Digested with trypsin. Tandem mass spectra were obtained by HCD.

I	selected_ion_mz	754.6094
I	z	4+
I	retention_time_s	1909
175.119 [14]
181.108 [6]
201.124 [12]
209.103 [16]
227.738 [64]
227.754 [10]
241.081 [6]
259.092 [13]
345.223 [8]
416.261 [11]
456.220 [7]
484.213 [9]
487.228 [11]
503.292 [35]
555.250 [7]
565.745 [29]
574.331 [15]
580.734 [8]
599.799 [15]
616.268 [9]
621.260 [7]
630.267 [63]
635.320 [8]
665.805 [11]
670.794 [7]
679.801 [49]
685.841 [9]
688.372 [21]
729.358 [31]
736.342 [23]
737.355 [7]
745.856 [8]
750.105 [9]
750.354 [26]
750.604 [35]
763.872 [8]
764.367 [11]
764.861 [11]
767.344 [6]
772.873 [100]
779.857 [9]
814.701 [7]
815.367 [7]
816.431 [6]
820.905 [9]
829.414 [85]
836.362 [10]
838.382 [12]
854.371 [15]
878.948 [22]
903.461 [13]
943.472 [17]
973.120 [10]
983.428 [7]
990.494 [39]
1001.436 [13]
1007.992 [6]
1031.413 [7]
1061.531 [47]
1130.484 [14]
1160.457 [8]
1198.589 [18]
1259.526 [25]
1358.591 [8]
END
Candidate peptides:
1. VGGTNHSGGSFEEVLSSTAHASSQNASAGIR (0.99)
PTMs: none | Chemical formula: C123H195N41O48 | Monoisotopic mass: 3014.4078 Da | Error: +0.2 ppm | Share of listed intensity explained: 83% | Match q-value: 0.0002 | Precursor neutral mass: 3014.408 Da | Residues whose order the peaks leave open: V1-G9, G29-I30
Ion assignments:
- 175.119: y1
- 181.108: internal-AH-CO
- 201.124: internal-LS
- 209.103: internal-AH
- 241.081: internal-EE-H2O
- 259.092: internal-EE
- 345.223: y3
- 416.261: y4
- 503.292: y5
- 565.745: b12++
- 574.331: y6
- 599.799: y12++
- 621.260: b13-H2O++
- 630.267: b13++
- 635.320: y13++
- 670.794: b14-H2O++
- 679.801: b14++
- 685.841: y14++
- 688.372: y7
- 729.358: y15++
- 736.342: b15++
- 750.105: p-H2O++++
- 750.354: p-H2O++++ 13C
- 750.604: p-H2O++++ 13C2
- 763.872: y16-H2O++
- 764.367: y16-H2O++ 13C
- 767.344: b9
- 772.873: y16++
- 779.857: b16++
- 814.701: b25+++
- 816.431: y8
- 820.905: y17-NH3++
- 829.414: y17++
- 836.362: b10-H2O
- 838.382: b26+++
- 854.371: b10
- 878.948: y18++
- 903.461: y9
- 943.472: y19++
- 983.428: b11-H2O
- 990.494: y10
- 1001.436: b11
- 1007.992: y20++
- 1061.531: y11
- 1130.484: b12
- 1198.589: y12
- 1259.526: b13
- 1358.591: b14